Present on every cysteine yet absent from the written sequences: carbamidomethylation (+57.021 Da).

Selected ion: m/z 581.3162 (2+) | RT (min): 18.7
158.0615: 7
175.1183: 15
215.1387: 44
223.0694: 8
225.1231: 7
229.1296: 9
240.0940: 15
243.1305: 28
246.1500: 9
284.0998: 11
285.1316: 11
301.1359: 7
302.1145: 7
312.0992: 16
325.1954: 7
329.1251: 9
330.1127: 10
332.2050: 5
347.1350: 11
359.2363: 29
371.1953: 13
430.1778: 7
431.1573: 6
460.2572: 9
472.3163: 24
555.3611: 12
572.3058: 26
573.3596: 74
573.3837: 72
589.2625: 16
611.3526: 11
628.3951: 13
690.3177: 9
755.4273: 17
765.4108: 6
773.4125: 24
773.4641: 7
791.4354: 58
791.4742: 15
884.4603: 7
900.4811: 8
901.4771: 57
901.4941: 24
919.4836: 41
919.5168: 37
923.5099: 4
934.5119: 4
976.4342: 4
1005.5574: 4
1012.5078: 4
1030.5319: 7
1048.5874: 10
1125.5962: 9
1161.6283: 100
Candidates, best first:
1. LEQW(diox)TLLAR [90%]
PTMs: dioxidation on W4; Error: -1.0 ppm; Cleavages seen: 7 of 8; Measured neutral mass: 1160.618 Da; Stretches of unproven order: L1-E2
Identified fragments: 175.1183 [y1+] | 246.1500 [y2+] | 359.2363 [y3+] | 472.3163 [y4+] | 573.3596 [y5+] | 791.4354 [y6+] | 919.4836 [y7+] | 460.2572 [y7++] | 243.1305 [b2+] | 371.1953 [b3+] | 589.2625 [b4+] | 690.3177 [b5+] | 229.1296 [y2-NH3+] | 555.3611 [y5-H2O+] | 773.4125 [y6-H2O+] | 901.4941 [y7-H2O+] | 1030.5319 [y8-H2O+] | 225.1231 [b2-H2O+] | 215.1387 [a2+] | 572.3058 [p-H2O++]

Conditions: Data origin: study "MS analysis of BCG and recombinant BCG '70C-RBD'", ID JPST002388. Recorded for this sample: organism: Mycobacterium bovis BCG; medium: Sauton medium; extract: SDS-PAGE gel band, in-gel trypsin digest. Peptides were produced with trypsin as the protease. Instrument used: TripleTOF 5600.